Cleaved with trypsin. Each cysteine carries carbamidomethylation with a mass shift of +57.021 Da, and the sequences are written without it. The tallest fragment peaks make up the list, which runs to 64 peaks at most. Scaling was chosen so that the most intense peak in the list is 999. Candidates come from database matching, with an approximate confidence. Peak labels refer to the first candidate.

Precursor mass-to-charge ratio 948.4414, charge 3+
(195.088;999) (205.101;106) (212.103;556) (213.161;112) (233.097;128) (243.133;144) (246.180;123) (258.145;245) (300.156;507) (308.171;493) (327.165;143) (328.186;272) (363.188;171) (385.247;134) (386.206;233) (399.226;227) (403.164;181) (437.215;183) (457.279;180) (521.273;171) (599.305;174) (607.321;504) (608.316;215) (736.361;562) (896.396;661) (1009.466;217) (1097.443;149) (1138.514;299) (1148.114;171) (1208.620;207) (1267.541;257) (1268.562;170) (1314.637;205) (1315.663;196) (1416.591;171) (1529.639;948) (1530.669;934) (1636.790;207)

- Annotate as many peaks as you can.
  {"b2": 195.09, "b13": 1529.64, "b8": 896.40, "b7": 736.36, "internal PN": 212.10, "internal GIE": 300.16, "b6": 607.32, "b3": 308.17, "b10": 1138.51, "b11": 1267.54, "b9": 1009.47, "y11": 1314.64, "b4": 437.22, "internal IEC": 403.16, "y4-CH4SO": 457.28, "y4": 521.27, "y21 2+": 1268.56, "internal IE": 243.13, "y2": 246.18}

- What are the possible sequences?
  HGIEGIECLEEFDPNFHNAIM(+15.99)QVK (confidence 99%)

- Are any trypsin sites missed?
  There are none.

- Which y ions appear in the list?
  y2, y4, y11 and y21.

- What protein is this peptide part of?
  Protein GrpE (grpE, Q9ZMW3, Helicobacter pylori), residues 133 to 156.